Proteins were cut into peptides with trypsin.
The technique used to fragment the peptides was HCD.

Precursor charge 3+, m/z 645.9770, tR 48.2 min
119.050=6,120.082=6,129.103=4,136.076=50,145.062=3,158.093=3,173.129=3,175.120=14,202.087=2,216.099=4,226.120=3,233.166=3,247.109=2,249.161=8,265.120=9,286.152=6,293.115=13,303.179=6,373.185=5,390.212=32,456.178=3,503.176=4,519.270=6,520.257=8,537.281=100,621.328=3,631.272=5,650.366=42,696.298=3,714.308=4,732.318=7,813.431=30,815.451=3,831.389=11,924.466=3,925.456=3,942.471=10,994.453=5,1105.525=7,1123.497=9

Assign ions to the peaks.
y(1) = 175.120, y(2) = 303.179, y(3) = 390.212, y(4) = 537.281, y(5) = 650.366, y(6) = 813.431, y(7) = 942.471, b(2) = 145.062, b(5) = 503.176, b(6) = 631.272, b(7) = 732.318, b(8) = 831.389, b(9) = 994.453, b(10) = 1123.497, y(1)-NH3 = 158.093, y(2)-NH3 = 286.152, y(3)-NH3 = 373.185, y(4)-H2O = 519.270, y(4)-NH3 = 520.257, y(7)-H2O = 924.466, b(7)-H2O = 714.308, int SQ = 216.099, int YE-CO = 265.120, int YE = 293.115, int YEY = 456.178, imm. F = 120.082, imm. Y = 136.076

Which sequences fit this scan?
SGQDDKTVYEYLFSQR
Match confidence: 99%
Alternative assignments: none close

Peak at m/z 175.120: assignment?
Ion: y(1). m/z: 175.120. Corresponds to the last residue (R), charge 1+.

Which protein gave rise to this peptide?
Growth/differentiation factor 5 (GDF5, P43026), residues 362 to 377.

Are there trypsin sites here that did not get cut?
Count: 1. Location: after K6.